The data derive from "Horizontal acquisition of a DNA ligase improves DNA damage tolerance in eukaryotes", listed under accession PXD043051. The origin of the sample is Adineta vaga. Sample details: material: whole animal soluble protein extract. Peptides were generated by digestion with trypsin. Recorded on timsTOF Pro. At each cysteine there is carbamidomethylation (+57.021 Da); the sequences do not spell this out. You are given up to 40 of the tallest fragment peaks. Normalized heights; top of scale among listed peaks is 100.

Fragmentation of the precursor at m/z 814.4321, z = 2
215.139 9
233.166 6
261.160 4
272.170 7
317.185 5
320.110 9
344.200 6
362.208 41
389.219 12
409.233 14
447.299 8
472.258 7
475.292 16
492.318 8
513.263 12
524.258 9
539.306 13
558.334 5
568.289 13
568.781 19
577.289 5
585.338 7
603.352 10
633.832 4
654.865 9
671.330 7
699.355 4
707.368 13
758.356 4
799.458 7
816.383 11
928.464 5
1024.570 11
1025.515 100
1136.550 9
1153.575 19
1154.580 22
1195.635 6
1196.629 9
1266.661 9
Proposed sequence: TIFIQPIGSFDHPR
ID confidence: 0.99
Alternatives: nothing close
Elemental formula: C76H114N20O20; Precursor mass error: -1.3 ppm; Share of listed intensity explained: 79%; Observed mass: 1626.850 Da; Order not fixed by the main ion series: T1-I2, I7-G8, P13-R14
Identified fragments: 215.139: b2, 233.166: internal IF-CO, 261.160: internal IF, 272.170: y2, 344.200: b3-H2O, 362.208: b3, 389.219: internal FIQ, 409.233: y3, 447.299: a4, 475.292: b4, 513.263: y9++, 524.258: y4, 568.289: y10-H2O++, 568.781: y10-NH3++, 577.289: y10++, 585.338: b5-H2O, 603.352: b5, 633.832: y11++, 671.330: y5, 707.368: y12++, 758.356: y6, 928.464: y8, 1025.515: y9, 1136.550: y10-NH3, 1153.575: y10, 1154.580: y10 isotope, 1266.661: y11